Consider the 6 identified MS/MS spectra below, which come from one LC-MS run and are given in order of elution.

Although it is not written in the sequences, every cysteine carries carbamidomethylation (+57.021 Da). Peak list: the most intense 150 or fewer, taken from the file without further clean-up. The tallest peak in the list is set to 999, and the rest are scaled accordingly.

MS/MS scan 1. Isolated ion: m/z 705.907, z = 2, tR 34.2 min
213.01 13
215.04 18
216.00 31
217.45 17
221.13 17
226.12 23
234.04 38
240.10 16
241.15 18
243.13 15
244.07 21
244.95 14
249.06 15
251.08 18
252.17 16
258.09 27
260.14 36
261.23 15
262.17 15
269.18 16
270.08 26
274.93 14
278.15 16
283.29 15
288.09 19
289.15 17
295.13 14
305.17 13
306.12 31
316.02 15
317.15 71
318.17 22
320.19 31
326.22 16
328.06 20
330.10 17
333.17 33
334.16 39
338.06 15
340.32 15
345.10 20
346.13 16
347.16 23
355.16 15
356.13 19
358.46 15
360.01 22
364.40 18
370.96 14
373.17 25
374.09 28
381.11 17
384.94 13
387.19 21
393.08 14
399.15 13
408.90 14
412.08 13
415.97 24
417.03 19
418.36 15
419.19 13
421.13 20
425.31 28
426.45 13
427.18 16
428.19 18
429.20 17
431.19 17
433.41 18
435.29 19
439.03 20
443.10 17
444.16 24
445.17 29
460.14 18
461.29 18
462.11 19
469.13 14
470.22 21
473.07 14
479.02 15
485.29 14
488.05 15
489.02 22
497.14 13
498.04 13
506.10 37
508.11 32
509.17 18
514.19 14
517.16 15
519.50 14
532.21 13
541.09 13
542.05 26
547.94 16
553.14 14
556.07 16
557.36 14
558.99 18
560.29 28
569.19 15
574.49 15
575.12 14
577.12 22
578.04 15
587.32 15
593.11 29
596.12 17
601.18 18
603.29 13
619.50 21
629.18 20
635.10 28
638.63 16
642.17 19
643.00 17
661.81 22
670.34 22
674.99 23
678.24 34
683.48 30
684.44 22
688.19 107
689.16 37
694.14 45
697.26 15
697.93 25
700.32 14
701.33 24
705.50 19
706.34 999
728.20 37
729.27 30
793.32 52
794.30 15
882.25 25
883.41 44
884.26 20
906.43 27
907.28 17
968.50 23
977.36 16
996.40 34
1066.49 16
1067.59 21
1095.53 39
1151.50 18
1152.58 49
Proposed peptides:
- RAGTENVPGIVGLK	very likely, 90%
Mods: none
Molecular formula: C61H107N19O19
Protein match: Putative cysteine desulfurase IscS 1 (iscS1, O34599)
Marked peaks: y(3) at 317.15; b(7) at 728.20; y(2) at 260.14; y(7) at 683.48; b(9) at 882.25; b(6) at 629.18; b(12) at 1151.50; b(5)-H2O at 497.14

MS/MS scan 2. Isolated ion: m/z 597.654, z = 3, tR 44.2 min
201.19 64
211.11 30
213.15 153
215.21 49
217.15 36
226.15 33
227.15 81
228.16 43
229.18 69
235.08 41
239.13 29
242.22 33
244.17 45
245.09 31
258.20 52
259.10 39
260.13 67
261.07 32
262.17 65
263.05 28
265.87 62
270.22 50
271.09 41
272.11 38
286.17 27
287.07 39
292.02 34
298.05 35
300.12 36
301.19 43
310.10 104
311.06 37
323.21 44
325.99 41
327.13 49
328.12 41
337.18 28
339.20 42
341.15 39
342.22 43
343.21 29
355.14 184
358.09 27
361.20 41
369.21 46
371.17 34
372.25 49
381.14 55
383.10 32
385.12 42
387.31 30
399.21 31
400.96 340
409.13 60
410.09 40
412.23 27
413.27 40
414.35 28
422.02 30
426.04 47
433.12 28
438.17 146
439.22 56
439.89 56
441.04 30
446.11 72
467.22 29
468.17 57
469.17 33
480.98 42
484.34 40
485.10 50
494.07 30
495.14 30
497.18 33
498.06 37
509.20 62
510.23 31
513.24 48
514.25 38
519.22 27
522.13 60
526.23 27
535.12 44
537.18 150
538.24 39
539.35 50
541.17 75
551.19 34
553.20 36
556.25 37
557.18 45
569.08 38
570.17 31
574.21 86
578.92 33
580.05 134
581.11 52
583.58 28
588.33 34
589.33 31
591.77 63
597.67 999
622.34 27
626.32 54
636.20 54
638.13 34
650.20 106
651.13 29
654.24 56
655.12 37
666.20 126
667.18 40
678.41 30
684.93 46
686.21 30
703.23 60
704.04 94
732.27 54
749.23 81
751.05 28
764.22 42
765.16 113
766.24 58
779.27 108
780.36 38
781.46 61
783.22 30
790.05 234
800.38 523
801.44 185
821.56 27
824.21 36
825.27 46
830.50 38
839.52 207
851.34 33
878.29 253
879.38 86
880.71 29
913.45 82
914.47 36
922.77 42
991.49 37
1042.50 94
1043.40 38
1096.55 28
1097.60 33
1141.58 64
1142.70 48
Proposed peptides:
- IVDGHQVELPEQWLK	near certain, 99%
Mods: none
Molecular formula: C82H127N21O24
Protein match: Glycogen phosphorylase (glgP, P39123)
Marked peaks: y(6) at 800.38; y(6)^2 at 400.96; b(8) at 878.29; y(13)^2 at 790.05; y(14)^2 at 839.52; y(6)+i at 801.44; b(2) at 213.15; b(6) at 650.20; b(3)-H2O at 310.10; y(8) at 1042.50; y(11)^2 at 704.04; b(8)+i at 879.38; y(4) at 574.21; y(7) at 913.45; b(7) at 749.23; y(3) at 446.11; y(2) at 260.13; y(9) at 1141.58; parent-H2O^3 at 591.77; b(5) at 522.13; y(5) at 703.23; b(8)^2 at 439.89; y(9)+i at 1142.70; y(4)-NH3 at 557.18; b(4) at 385.12; y(8)+i at 1043.40; b(9) at 991.49; y(4)-H2O at 556.25; y(7)+i at 914.47; a(3) at 300.12; b(6)+i at 651.13

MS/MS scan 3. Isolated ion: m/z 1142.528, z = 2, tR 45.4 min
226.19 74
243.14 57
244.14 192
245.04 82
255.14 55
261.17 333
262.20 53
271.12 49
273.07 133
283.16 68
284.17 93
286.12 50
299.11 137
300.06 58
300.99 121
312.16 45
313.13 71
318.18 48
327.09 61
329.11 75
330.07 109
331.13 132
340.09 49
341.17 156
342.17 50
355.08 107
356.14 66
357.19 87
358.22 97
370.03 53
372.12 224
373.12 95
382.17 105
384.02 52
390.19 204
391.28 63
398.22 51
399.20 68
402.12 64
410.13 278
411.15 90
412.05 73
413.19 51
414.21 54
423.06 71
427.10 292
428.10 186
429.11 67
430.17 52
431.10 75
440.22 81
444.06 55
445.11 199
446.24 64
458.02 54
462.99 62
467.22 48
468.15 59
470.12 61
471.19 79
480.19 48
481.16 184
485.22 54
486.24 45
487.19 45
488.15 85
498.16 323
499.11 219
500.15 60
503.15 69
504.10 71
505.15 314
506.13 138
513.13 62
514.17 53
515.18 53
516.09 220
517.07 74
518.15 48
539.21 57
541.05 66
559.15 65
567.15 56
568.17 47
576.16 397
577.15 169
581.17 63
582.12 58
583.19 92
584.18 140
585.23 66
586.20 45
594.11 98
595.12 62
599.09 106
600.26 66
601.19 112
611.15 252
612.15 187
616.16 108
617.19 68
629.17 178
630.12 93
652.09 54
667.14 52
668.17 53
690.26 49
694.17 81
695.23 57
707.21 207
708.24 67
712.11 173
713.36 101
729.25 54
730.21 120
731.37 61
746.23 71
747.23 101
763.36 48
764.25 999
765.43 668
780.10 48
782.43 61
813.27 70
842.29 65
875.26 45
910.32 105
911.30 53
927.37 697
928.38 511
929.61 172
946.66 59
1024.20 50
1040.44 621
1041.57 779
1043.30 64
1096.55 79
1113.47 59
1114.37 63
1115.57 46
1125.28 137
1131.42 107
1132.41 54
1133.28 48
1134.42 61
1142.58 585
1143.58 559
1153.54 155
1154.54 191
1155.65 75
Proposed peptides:
- SGQGDALTTDNAILYGMADENK	near certain, 99%
Mods: none
Molecular formula: C94H150N26O38S
Protein match: ABC transporter glutamine-binding protein GlnH (glnH, O34563)
Marked peaks: y(7) at 764.25; y(8) at 927.37; y(9) at 1040.44; y(8)+i at 928.38; y(5) at 576.16; y(2) at 261.17; b(6)-H2O at 498.16; y(4) at 505.15; b(5)-H2O at 427.10; b(7)-H2O at 611.15; y(3)-H2O at 372.12; b(6) at 516.09; y(6) at 707.21; y(3) at 390.19; b(5) at 445.11; b(7) at 629.17; y(5)+i at 577.15; y(10) at 1153.54; y(4)+i at 506.13; b(3) at 273.07; b(8) at 730.21; a(7) at 601.19; b(4) at 330.07; b(12) at 1131.42; y(8)-NH3 at 910.32; y(7)-NH3 at 747.23; b(7)+i at 630.12; a(6) or y(4)-NH3 at 488.15; b(6)+i at 517.07; y(7)-H2O at 746.23; b(4)-NH3 at 313.13; b(9)-H2O at 813.27; y(6)+i at 708.24; y(5)-NH3 at 559.15; b(5)+i at 446.24; y(3)+i at 391.28; b(12)-NH3 at 1114.37; b(8)+i at 731.37; b(12)-H2O at 1113.47; b(3)-H2O at 255.14; b(12)+i at 1132.41; y(8)-NH3+i at 911.30; y(6)-NH3 at 690.26; b(12)-NH3+i at 1115.57; b(4)-H2O at 312.16; y(4)-H2O at 487.19

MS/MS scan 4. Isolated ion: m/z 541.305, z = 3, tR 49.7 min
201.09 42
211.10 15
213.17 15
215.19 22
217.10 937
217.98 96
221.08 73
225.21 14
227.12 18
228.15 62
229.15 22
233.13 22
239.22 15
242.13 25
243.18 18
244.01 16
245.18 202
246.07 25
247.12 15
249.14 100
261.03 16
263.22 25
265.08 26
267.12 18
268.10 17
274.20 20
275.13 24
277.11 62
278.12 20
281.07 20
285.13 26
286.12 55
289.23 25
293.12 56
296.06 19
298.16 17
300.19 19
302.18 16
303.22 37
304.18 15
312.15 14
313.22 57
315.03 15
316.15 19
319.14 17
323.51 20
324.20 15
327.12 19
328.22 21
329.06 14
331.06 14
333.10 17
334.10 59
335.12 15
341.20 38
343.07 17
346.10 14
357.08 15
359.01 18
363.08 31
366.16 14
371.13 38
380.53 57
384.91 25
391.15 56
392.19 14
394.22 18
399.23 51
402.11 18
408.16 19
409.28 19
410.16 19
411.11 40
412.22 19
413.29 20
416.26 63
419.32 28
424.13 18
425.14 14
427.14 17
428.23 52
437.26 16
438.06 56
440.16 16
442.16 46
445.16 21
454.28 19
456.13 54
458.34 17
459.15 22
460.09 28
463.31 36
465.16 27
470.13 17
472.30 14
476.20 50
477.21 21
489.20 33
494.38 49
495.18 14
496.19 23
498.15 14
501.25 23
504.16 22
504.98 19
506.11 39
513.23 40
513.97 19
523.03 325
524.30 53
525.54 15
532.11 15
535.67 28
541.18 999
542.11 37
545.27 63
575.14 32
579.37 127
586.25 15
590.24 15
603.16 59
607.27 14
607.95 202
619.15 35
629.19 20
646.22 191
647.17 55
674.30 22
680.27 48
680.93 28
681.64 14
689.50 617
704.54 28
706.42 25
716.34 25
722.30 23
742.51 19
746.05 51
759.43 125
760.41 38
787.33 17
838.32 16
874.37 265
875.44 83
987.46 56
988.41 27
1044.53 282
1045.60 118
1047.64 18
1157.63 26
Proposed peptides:
- MIYGIGLDITELKR	near certain, 99%
Mods: none
Molecular formula: C73H124N18O21S
Protein match: Holo-[acyl-carrier-protein] synthase (acpS, P96618)
Marked peaks: a(2) at 217.10; y(12)^2 at 689.50; y(9)^2 at 523.03; y(9) at 1044.53; y(7) at 874.37; b(2) at 245.18; y(11)^2 at 607.95; y(5) at 646.22; y(10)^2 at 579.37; y(6) at 759.43; y(9)+i at 1045.60; y(7)+i at 875.44; y(4) at 545.27; y(3) at 416.26; y(8) at 987.46; y(5)+i at 647.17; y(6)+i at 760.41; y(2) at 303.22; b(4) at 465.16; y(8)+i at 988.41; y(10) at 1157.63; b(3) at 408.16

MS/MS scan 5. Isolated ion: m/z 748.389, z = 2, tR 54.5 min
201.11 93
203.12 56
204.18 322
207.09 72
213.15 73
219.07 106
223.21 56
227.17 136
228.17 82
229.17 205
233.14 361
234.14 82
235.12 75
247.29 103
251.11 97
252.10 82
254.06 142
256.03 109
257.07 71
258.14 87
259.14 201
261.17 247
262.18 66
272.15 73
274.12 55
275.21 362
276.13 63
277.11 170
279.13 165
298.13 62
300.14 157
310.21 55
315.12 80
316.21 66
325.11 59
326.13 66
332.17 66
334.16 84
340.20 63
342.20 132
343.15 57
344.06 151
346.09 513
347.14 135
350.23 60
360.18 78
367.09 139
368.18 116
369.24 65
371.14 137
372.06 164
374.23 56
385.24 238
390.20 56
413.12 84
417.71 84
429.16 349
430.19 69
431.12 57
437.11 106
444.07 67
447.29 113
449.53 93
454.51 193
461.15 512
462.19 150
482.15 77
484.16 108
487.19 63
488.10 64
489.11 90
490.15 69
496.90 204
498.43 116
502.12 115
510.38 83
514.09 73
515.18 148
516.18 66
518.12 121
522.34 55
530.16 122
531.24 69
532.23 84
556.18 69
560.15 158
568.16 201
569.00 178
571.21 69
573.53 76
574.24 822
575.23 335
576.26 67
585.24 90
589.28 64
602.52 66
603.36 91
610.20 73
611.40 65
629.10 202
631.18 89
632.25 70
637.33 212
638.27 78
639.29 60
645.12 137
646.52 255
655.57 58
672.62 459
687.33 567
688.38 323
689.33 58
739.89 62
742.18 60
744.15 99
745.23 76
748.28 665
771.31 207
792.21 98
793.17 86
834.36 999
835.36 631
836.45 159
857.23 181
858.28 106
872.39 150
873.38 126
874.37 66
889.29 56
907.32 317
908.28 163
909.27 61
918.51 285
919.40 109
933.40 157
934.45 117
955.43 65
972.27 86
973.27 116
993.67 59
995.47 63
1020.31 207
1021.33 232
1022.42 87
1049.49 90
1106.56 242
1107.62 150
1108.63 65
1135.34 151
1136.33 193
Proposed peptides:
- EM(ox)LGMFVSSLPIR	very likely, 90%
Mods: oxidation on M2
Molecular formula: C66H110N16O19S2
Protein match: Plipastatin synthase subunit A (ppsA, P39845)
Marked peaks: b(4)-H2O at 429.16; y(8) at 918.51; y(10) at 1106.56; y(3) at 385.24; b(2)-H2O at 259.14; b(2) at 277.11; b(3)-H2O at 372.06; b(5)-H2O at 560.15; y(10)+i at 1107.62; y(4) at 498.43; b(4) at 447.29; y(8)+i at 919.40; y(5) at 585.24; y(9) at 1049.49; b(3) at 390.20

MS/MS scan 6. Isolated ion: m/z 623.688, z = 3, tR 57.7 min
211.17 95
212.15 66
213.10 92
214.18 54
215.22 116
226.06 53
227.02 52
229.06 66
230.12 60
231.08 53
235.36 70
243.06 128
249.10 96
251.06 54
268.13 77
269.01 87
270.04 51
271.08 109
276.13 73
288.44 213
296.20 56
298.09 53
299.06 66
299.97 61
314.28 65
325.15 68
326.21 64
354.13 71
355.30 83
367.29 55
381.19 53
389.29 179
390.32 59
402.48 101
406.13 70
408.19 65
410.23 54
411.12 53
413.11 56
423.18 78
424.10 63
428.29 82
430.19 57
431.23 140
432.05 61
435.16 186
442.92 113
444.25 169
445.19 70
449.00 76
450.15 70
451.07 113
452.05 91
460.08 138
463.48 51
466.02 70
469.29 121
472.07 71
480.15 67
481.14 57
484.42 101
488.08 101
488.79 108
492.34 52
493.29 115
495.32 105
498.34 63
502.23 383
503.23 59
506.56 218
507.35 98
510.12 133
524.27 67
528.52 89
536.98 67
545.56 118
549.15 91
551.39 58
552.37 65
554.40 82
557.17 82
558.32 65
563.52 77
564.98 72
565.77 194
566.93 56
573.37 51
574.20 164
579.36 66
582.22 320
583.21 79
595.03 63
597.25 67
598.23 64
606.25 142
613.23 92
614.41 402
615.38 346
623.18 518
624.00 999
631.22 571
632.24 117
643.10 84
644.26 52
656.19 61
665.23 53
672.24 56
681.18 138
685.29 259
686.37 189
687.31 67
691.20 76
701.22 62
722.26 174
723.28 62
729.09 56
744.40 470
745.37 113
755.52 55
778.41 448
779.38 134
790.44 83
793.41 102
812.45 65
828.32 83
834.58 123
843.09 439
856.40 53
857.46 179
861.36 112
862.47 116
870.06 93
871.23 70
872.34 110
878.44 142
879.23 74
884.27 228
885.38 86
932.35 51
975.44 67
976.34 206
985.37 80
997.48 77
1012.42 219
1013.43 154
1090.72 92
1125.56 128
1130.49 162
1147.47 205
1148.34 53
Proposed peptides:
- LAVERDAEQLLELTLR	near certain, 99%
Mods: none
Molecular formula: C81H141N23O27
Protein match: S-(2-succino)cysteine N-acetyltransferase (scmL, P54951)
Marked peaks: y(5) at 631.22; y(6) at 744.40; y(14)^2 at 843.09; y(4) at 502.23; b(8) at 884.27; b(9) at 1012.42; b(9)^2 at 506.56; y(3) at 389.29; y(7) at 857.46; b(9)+i at 1013.43; y(15)^2 at 878.44; b(10) at 1125.56; y(5)+i at 632.24; y(8)^2 at 493.29; b(8)^2 at 442.92; y(6)+i at 745.37; y(13)^2 at 793.41; b(8)+i at 885.38; b(10)^2 at 563.52; y(3)+i at 390.32; y(4)+i at 503.23; y(12)^2 at 729.09; b(4) at 413.11

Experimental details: Taxonomy: Bacillus subtilis subsp. subtilis NCIB 3610 = ATCC 6051 = DSM 10. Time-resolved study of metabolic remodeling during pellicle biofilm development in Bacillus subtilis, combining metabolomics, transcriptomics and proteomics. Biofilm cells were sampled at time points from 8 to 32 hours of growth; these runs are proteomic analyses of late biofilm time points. The enzyme used for digestion was trypsin. The fragmentation method was HCD. Low-resolution MS/MS; allow 0.5 m/z on fragment masses.